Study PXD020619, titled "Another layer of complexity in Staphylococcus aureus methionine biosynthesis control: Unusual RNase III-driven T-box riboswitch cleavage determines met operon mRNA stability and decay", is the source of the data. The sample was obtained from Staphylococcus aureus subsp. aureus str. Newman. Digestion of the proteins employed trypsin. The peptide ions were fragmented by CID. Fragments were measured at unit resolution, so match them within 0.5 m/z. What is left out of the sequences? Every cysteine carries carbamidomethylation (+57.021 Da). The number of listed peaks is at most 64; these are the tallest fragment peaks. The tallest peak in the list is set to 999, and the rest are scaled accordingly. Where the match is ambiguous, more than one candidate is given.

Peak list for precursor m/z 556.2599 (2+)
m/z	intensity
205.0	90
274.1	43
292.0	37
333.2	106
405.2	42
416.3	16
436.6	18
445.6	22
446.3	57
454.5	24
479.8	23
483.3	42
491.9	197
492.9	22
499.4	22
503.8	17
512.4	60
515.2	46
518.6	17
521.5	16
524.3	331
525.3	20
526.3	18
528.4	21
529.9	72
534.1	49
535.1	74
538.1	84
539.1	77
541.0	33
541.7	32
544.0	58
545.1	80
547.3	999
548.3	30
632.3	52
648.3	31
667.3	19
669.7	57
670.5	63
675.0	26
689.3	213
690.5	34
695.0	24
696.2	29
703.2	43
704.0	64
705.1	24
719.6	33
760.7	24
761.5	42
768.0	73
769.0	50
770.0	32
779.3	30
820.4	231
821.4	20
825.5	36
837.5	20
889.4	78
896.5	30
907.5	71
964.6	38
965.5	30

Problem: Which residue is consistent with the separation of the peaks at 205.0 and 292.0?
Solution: With a residue mass of 87.0, serine (S) matches the gap of 87.0.

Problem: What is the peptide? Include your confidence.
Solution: M(ox)GSMGSVIGEK (confidence 99%)

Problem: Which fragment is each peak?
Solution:
* 333.2 = y3
* 446.3 = y4
* 632.3 = y6
* 689.3 = y7
* 820.4 = y8
* 907.5 = y9
* 205.0 = b2
* 292.0 = b3
* 779.3 = b8
* 889.4 = y9-H2O
* 274.1 = b3-H2O
* 405.2 = b4-H2O
* 648.3 = b7-H2O
* 547.3 = precursor-H2O 2+
* 690.5 = y7 iso1
* 821.4 = y8 iso1

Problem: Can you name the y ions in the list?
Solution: y3, y4, y6, y7, y8 and y9.

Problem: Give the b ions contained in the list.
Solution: b2, b3 and b8.